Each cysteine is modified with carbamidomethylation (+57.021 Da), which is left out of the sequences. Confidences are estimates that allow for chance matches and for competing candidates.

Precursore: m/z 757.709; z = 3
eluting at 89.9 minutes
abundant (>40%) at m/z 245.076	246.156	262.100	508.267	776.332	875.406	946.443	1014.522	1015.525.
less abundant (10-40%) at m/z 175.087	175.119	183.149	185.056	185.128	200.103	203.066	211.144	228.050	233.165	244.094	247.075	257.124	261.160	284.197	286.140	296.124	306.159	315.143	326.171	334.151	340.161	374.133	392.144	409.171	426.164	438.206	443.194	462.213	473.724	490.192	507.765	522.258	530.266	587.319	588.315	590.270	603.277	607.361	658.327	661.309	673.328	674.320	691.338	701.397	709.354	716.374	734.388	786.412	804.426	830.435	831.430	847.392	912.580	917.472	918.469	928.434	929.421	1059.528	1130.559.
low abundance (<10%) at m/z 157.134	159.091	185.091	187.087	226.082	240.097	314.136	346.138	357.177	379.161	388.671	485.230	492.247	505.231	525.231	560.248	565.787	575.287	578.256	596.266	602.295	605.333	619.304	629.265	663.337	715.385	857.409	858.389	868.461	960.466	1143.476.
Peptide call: FWQQADVAIAQGTYGLLFNE
ID confidence: very high
Molecular formula: C106H151N25O31
Theoretical neutral mass: 2270.1008 Da
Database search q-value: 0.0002
From protein: Glycoside hydrolase family protein 48 (PSYICH_LOCUS4914, A0A9P0CRY6)
Location: 623-642
Species: Psylliodes chrysocephalus
Interpreted peaks: y2 262.100; y3 409.171; y4 522.258; b2 334.151; b3 462.213; b4 590.270; b5 661.309; b6 776.332; b7 875.406; b8 946.443; b9 1059.528; b10 1130.559; y2-H2O 244.094; y2-NH3 245.076; y3-NH3 392.144; y4-NH3 505.231; b7-NH3 858.389; b8-H2O 928.434; b8-NH3 929.421; a2 306.159; AQG internal 257.124; VAI internal 284.197; ADV internal 286.140; ADVA internal 357.177; GTYG internal 379.161; imm(W) 159.091

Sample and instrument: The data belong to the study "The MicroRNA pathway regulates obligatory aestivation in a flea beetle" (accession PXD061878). The sample was taken from Psylliodes chrysocephalus. Recorded for this sample: material: whole body, adult females (pool of 4). Peptides were produced with trypsin as the protease. These are HCD spectra acquired on Q Exactive.